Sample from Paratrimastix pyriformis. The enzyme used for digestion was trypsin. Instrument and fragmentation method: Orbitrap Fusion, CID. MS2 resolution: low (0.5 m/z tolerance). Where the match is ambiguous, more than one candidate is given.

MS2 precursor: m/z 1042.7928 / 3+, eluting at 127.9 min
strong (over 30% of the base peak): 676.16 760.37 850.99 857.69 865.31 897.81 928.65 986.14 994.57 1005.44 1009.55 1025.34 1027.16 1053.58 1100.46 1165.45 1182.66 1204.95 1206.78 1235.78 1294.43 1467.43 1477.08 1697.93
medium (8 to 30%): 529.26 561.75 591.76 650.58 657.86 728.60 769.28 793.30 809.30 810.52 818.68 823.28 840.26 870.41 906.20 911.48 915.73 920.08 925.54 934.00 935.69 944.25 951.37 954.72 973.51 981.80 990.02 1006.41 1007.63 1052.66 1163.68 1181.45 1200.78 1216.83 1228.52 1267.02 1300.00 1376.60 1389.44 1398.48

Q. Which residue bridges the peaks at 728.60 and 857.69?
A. Difference 129.09, in line with glutamate (E) (residue mass 129.04).

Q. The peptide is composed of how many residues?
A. Length: 27 residues.

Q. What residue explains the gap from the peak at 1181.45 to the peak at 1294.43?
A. The separation is 112.98, consistent with leucine or isoleucine (L/I) at residue mass 113.08.

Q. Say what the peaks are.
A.
y21++	1235.78
b8	857.69
b9	928.65
b26++	1477.08
b11 or y18++	1100.46
y10	1294.43
y5	676.16
y8	1052.66
y6	823.28
y7	951.37
y9-H2O	1163.68
y22++	1300.00
b5	529.26
y9	1181.45
b7	728.60
b18++	973.51
b9-NH3	911.48

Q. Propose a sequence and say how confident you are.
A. ANM[Oxidation]PVQAEAGDNFDLNELETQFDEQER
How sure: secure, 99%

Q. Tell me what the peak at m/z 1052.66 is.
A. The peak at m/z 1052.66 belongs to y8, i.e. the last 8 residues (TQFDEQER), charge 1+.

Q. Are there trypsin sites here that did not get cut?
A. It has none.

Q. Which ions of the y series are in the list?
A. y5, y6, y7, y8, y9, y10, y21 and y22.